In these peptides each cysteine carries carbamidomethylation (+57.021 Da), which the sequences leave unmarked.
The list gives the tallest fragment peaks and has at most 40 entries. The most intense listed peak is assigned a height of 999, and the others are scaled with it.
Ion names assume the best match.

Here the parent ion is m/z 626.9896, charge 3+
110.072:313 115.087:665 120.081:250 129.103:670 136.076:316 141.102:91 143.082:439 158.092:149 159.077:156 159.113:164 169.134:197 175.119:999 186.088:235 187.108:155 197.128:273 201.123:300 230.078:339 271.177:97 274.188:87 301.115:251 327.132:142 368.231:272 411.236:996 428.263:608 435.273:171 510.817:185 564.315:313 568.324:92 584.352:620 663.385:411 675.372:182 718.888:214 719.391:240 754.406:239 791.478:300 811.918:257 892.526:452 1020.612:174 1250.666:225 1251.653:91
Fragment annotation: 175.119 is y1 +R, 435.273 is y3 +LF, 564.315 is y4 +E, 663.385 is y5 +V, 791.478 is y6 +K, 892.526 is y7 +T, 1020.612 is y8 +K, 510.817 is y8^2, 568.324 is y9^2 +D, 1250.666 is y10 +D, 675.372 is y11^2 +V, 718.888 is y12^2 +S, 754.406 is y13^2 +A, 811.918 is y14^2 +D, 143.082 is b2 +AA, 158.092 is y1-NH3, 115.087 is a2, 159.077 is internal AS, 159.113 is internal SV-CO, 186.088 is internal AN, 187.108 is internal SV, 230.078 is internal ND, 301.115 is internal AND, 120.081 is imm F, 719.391 is y12^2 isotope
Interpretation: AANDASVDDKTKVELFR
Probability correct: 0.99
Modifications: none
Precursor mass error: -0.7 ppm
Matched intensity: 59%
Bonds covered: 14 of 16
Source protein: Carnitine O-acetyltransferase, mitochondrial (NCU08002, Q7SAN8)
Position in protein: 500-516
Neutral mass: 1877.947 Da
Residues whose order the peaks leave open: L15-F16

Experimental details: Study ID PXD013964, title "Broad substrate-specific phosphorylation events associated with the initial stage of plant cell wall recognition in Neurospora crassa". The specimen is from Neurospora crassa. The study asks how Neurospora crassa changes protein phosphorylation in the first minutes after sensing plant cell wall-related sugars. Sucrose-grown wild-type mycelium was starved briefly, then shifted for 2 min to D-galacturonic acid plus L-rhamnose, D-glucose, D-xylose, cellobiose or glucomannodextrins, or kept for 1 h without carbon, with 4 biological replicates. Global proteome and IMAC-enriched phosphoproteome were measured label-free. The sample: strain: FGSC 2489; genotype: wild type; medium: Vogel's salts, pre-grown on 2% sucrose; treatment: D-galacturonic acid + L-rhamnose; dose: 1 mM each; time: 2 minute. Proteolysis was carried out with trypsin. The mass spectrometer used for acquisition was Q Exactive.